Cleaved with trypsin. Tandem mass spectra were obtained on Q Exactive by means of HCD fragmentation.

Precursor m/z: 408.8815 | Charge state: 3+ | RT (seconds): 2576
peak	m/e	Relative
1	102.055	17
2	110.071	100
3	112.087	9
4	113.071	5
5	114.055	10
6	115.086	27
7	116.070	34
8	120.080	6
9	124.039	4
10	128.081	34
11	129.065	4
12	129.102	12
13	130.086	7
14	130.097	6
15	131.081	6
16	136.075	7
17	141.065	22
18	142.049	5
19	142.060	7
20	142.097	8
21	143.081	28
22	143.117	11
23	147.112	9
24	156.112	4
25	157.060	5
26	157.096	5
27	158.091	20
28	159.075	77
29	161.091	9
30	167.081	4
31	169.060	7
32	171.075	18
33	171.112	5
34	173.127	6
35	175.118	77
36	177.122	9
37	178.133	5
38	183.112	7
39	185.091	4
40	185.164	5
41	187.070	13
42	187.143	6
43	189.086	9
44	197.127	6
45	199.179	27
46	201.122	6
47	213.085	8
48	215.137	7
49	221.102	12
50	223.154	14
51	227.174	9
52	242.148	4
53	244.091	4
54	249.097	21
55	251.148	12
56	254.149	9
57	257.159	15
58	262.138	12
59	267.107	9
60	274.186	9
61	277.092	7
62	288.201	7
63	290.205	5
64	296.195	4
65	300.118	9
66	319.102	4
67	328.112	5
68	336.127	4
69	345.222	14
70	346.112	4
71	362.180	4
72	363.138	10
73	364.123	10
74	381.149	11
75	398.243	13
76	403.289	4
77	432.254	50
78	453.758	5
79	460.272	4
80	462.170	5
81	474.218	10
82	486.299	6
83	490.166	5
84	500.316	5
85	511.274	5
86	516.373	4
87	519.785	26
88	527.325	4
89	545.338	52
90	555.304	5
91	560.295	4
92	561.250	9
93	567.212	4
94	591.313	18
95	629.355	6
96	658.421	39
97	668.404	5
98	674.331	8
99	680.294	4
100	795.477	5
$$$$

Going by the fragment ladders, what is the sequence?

Neutral mass 1223.623 Da (precursor m/z 408.8815, 3+).

y-ion ladder, read starting at the C-terminus, from H2O plus a proton (19.018):
y1 175.118: +156.100 = R
y2 274.186: +99.068 = V
y3 345.222: +71.036 = A
y4 432.254: +87.032 = S
y5 545.338: +113.084 = L/I
y6 658.421: +113.083 = L/I
y7 795.477: +137.056 = H
Going from the last y ion to the whole peptide (MH+): 429.15 = a stretch of undetermined residues

b series read N-terminus first; origin at a proton (1.007):
b(n) 187.070: +186.063 = possibly W, or A + D, or E + G (order not shown)
b(n) 567.212: +380.142 = a stretch of undetermined residues
b(n) 680.294: +113.082 = L/I

Between the cleavages of b 187.070 and y 795.477, by the precursor mass: 243.09 = possibly D + Q, or E + N, or G + W (order not shown)

Putting the steps together: (186.063 Da)(243.09 Da)HLLSAVR. This is not a full sequence. Mass does not tell L from I, so L stands for either.

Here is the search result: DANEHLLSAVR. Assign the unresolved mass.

186.063 = DA (calculated 186.064)
243.09 = NE (calculated 243.086)
Peptide mass: 1223.626 Da (calculated).

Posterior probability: 99%
Peaks accounted for:
mz,ion
175.118,y1
274.186,y2
345.222,y3
432.254,y4
545.338,y5
658.421,y6
795.477,y7
398.243,y7++
519.785,y9++
555.304,y10++
187.070,b2
567.212,b5
680.294,b6
158.091,y1-NH3
257.159,y2-NH3
527.325,y5-H2O
453.758,y8-H2O++
511.274,y9-NH3++
169.060,b2-H2O
159.075,a2
143.117,AV-CO internal
171.112,AV internal
173.127,LS-CO internal
183.112,LS-H2O internal
199.179,LL-CO internal
201.122,LS internal
223.154,HL-CO internal
227.174,LL internal
244.091,NE internal
249.097,EH-H2O internal
251.148,HL internal
267.107,EH internal
363.138,NEH-H2O internal
381.149,NEH internal
102.055,Imm-E
110.071,Imm-H
112.087,Imm-R-NH3